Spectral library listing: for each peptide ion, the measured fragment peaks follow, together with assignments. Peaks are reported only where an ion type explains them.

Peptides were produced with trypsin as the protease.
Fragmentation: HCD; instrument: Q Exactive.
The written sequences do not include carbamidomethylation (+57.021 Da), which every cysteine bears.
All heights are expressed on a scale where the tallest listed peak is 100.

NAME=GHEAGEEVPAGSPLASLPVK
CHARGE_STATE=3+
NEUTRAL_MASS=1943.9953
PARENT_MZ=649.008
Ion m/z, rel. int. [%], annotation
141.10, 73, int. PA-CO
147.11, 40, y(1)
167.09, 13, a(2)
169.10, 68, int. PA
169.13, 30, int. VP-CO
183.15, 37, int. PL-CO
185.09, 6, int. SP
187.07, 14, int. GE
195.09, 57, b(2)
197.13, 19, int. VP
211.14, 23, int. PL
226.12, 44, int. PAG
246.18, 9, y(2)
267.11, 10, int. HE
282.18, 20, int. PLA
306.12, 13, b(3)-H2O
313.15, 50, int. PAGS
316.11, 11, int. GEE
324.13, 56, b(3)
325.22, 6, y(3)-H2O
343.23, 100, y(3)
369.21, 13, int. SPLA
387.15, 7, int. EAGE
395.17, 24, b(4)
412.77, 23, y(8)++
452.19, 20, b(5)
456.32, 14, y(4)
482.30, 8, int. PLASL
543.35, 15, y(5)
553.24, 8, a(6)
559.83, 13, y(12)-H2O++
563.22, 8, b(6)-H2O
568.84, 36, y(12)++
581.23, 41, b(6)
614.39, 26, y(6)
682.28, 12, a(7)
692.26, 13, b(7)-H2O
710.27, 99, b(7)
727.47, 13, y(7)
781.35, 16, a(8)
791.33, 13, b(8)-H2O
809.34, 62, b(8)
824.52, 57, y(8)
911.56, 8, y(9)
968.58, 31, y(10)
1039.62, 21, y(11)
1136.67, 25, y(12)
//
How sure: confident, 99%

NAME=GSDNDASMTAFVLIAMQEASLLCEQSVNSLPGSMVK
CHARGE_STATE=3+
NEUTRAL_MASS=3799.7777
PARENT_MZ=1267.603
Ion m/z, rel. int. [%], annotation
260.11, 3, int. MQ
274.12, 2, int. LC
290.08, 4, int. CE
298.21, 2, int. LIA
329.15, 5, int. QEA
331.14, 2, int. AMQ
373.15, 15, int. PGSM
377.22, 6, y(3)
389.15, 3, int. MQE
403.16, 2, int. LCE
418.14, 6, int. CEQ
444.23, 8, int. IAMQ
460.19, 4, int. AMQE
464.25, 3, y(4)
471.15, 1, b(5)-H2O
472.13, 1, b(5)-NH3
472.22, 12, int. PGSMV
489.16, 3, b(5)
521.28, 4, y(5)
531.22, 3, int. LCEQ
543.17, 2, b(6)-NH3
560.19, 2, b(6)
600.32, 5, y(6)-H2O
618.33, 100, y(6)
629.22, 1, b(7)-H2O
630.20, 1, b(7)-NH3
731.41, 7, y(7)
818.44, 6, y(8)
932.35, 2, b(10)-H2O
932.49, 11, y(9)
950.35, 1, b(10)
1031.56, 3, y(10)
1079.41, 2, b(11)-H2O
1097.42, 1, b(11)
1118.59, 6, y(11)
1178.48, 3, b(12)-H2O
1196.49, 2, b(12)
1246.65, 2, y(12)
1309.57, 2, b(13)
1375.69, 2, y(13)
1535.72, 4, y(14)
1648.80, 3, y(15)
//
How sure: confident, 99%

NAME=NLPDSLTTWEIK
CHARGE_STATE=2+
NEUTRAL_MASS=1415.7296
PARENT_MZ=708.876
Ion m/z, rel. int. [%], annotation
102.06, 7, immonium E
129.10, 23, y(1)-H2O
130.09, 14, y(1)-NH3
147.11, 18, y(1)
159.09, 10, immonium W
200.14, 100, a(2)
228.13, 13, b(2)
260.20, 10, y(2)
282.11, 4, int. PDS-H2O
300.12, 15, int. PDS
371.23, 4, y(3)-H2O
413.20, 3, int. LPDS
575.32, 4, y(4)
595.31, 4, y(10)++
676.37, 3, y(5)
777.41, 4, y(6)
1189.61, 4, y(10)
//
How sure: confident, 99%

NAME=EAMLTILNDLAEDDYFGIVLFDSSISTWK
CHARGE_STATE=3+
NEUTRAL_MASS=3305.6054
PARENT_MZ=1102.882
Ion m/z, rel. int. [%], annotation
227.18, 10, int. IL
260.14, 7, int. TW-CO
270.18, 10, int. GIV
288.13, 7, int. TW
300.16, 8, int. DLA
314.12, 10, b(3)-H2O
318.18, 9, int. FGI
328.17, 8, int. MLT-H2O
332.13, 26, b(3)
333.19, 40, y(2)
343.16, 24, int. LND
346.18, 7, int. MLT
431.14, 9, int. AEDD
434.24, 42, y(3)
521.27, 100, y(4)
528.25, 50, b(5)-H2O
546.26, 21, b(5)
634.36, 34, y(5)
641.33, 40, b(6)-H2O
659.34, 10, b(6)
721.39, 9, y(6)
808.42, 41, y(7)
923.45, 41, y(8)
1070.51, 56, y(9)
1183.60, 66, y(10)
1282.67, 47, y(11)
1544.71, 9, b(14)
//
How sure: confident, 99%